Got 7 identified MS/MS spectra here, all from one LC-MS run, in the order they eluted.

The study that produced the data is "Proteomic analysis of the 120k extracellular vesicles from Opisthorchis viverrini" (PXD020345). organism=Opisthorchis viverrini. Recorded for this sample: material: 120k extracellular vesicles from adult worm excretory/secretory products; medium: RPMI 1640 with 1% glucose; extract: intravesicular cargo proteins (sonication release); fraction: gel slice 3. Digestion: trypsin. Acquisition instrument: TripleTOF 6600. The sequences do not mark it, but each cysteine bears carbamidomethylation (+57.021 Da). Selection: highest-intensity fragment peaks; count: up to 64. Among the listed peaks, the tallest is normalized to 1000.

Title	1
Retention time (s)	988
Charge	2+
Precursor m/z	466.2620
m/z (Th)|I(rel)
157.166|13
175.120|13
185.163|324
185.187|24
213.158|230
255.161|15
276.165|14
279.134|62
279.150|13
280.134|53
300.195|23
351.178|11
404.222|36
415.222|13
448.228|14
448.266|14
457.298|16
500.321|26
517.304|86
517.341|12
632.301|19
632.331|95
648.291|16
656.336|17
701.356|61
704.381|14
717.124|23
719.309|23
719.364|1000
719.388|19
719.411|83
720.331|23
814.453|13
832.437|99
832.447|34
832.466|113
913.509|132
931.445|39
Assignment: VLSDLQTR
Probability: 0.99
Next best: n/a
Explained peaks:
- 175.12: y1
- 276.17: y2
- 404.22: y3
- 517.30: y4
- 632.33: y5
- 719.36: y6
- 832.45: y7
- 213.16: b2
- 701.36: y6-18
- 351.18: y6-18^2
- 185.16: a2

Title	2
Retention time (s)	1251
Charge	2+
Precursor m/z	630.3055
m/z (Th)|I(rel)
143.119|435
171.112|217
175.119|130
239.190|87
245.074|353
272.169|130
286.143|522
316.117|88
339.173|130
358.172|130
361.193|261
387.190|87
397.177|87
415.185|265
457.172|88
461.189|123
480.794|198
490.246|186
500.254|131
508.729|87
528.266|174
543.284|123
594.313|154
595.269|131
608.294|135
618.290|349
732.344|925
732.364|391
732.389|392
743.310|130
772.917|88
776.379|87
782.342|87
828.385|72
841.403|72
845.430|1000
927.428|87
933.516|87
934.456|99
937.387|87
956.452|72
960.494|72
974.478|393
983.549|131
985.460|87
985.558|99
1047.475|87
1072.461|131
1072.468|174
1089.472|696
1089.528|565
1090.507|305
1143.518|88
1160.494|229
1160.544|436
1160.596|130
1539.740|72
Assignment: VADEINQEWR
Probability: 0.99
Next best: n/a
Explained peaks:
- 175.12: y1
- 361.19: y2
- 490.25: y3
- 618.29: y4
- 732.34: y5
- 845.43: y6
- 974.48: y7
- 1089.47: y8
- 1160.54: y9
- 171.11: b2
- 286.14: b3
- 415.19: b4
- 528.27: b5
- 358.17: y5-17^2
- 828.39: y6-17
- 956.45: y7-18
- 1072.47: y8-17
- 1143.52: y9-17
- 397.18: b4-18
- 143.12: a2
- 387.19: a4
- 245.07: internal DE
- 316.12: internal ADE

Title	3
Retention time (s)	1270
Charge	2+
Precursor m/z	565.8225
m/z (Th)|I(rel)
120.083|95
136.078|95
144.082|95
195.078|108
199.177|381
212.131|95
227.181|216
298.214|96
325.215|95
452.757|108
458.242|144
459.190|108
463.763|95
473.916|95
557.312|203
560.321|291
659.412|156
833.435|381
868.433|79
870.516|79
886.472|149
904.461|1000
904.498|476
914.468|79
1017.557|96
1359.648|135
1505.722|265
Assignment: ILASSVNLASR
Probability: 0.90
Next best: n/a
Explained peaks:
- 560.32: y5
- 659.41: y6
- 833.44: y8
- 904.50: y9
- 452.76: y9^2
- 1017.56: y10
- 227.18: b2
- 298.21: b3
- 886.47: y9-18
- 199.18: a2
- 557.31: parent-17^2

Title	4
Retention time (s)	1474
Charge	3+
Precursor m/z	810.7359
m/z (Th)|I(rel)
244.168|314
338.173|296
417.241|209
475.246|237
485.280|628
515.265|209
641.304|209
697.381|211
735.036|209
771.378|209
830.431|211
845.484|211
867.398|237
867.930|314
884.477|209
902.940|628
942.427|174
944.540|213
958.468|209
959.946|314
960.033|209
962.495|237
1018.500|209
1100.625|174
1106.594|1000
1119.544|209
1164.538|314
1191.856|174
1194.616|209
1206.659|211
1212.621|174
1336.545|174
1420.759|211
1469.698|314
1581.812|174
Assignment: LDNGLIAGHAYSVTGMQQVHYR
Probability: 0.90
Next best: n/a
Explained peaks:
- 338.17: y2
- 475.25: y3
- 830.43: y6
- 1018.50: y8
- 1119.54: y9
- 867.40: y15^2
- 902.94: y16^2
- 697.38: b7
- 962.50: b10
- 1212.62: b12
- 1469.70: b15
- 1194.62: b12-18

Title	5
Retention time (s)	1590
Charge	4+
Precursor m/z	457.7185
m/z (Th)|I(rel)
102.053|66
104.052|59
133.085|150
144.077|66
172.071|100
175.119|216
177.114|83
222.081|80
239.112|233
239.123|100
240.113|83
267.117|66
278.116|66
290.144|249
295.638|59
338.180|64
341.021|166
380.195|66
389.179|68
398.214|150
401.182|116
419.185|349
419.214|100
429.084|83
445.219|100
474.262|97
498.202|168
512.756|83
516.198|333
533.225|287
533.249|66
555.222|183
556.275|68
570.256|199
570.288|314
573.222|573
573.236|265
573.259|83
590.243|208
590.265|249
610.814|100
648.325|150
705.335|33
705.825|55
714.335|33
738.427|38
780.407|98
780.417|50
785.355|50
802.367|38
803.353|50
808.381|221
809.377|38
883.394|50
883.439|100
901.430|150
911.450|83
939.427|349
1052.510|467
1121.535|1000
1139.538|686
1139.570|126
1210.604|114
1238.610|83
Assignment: THVFWHMLSVGNEDR
Probability: 0.99
Next best: n/a
Explained peaks:
- 175.12: y1
- 290.14: y2
- 419.19: y3
- 533.23: y4
- 267.12: y4^2
- 590.24: y5
- 445.22: y8^2
- 239.11: b2
- 338.18: b3
- 808.38: b6
- 939.43: b7
- 1052.51: b8
- 1139.54: b9
- 1238.61: b10
- 648.33: b11^2
- 705.34: b12^2
- 401.18: y3-18
- 516.20: y4-17
- 573.22: y5-17
- 570.26: y10-18^2
- 1121.54: b9-18
- 610.81: b10-18^2
- 1210.60: a10
- 144.08: internal GN-28
- 172.07: internal GN
- 102.05: immonium E
- 104.05: immonium M
- 240.11: b2 isotope
- 809.38: b6 isotope

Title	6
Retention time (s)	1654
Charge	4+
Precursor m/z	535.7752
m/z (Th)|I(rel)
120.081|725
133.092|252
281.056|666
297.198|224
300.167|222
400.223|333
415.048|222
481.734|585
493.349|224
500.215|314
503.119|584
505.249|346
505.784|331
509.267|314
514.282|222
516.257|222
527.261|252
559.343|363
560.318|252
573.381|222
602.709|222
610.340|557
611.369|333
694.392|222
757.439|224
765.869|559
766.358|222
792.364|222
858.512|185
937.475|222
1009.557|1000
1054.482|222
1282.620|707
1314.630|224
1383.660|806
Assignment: KVGDPLFTDICEYRVEAK
Probability: 0.90
Next best: n/a
Explained peaks:
- 1054.48: y8
- 1282.62: y10
- 1383.66: y11
- 765.87: y12^2
- 400.22: b4
- 610.34: b6
- 757.44: b7
- 120.08: immonium F
- 766.36: y12^2 isotope

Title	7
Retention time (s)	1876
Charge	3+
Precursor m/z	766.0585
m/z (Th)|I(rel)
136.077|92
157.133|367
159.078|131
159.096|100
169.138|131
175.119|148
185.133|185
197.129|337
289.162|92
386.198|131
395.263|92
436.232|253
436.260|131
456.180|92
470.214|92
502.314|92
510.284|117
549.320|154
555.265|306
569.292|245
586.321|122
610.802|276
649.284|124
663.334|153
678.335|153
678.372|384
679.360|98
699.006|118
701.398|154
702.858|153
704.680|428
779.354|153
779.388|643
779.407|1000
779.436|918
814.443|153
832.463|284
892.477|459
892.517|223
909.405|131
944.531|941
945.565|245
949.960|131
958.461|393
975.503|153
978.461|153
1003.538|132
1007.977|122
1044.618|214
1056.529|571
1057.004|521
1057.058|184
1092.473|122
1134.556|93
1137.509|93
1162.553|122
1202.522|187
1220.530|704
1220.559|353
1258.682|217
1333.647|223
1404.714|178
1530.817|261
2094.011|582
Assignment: AIPVVVDHSDENQITELFNR
Probability: 0.99
Next best: n/a
Explained peaks:
- 175.12: y1
- 289.16: y2
- 436.23: y3
- 549.32: y4
- 678.37: y5
- 779.41: y6
- 892.48: y7
- 1134.56: y9
- 958.46: y16^2
- 1007.98: y17^2
- 1056.53: y18^2
- 704.68: y18^3
- 185.13: b2
- 1162.55: b11
- 1404.71: b13
- 702.86: b13^2
- 1003.54: y8-17
- 949.96: y16-17^2
- 2094.01: y18-18
- 157.13: a2
- 395.26: internal PVVV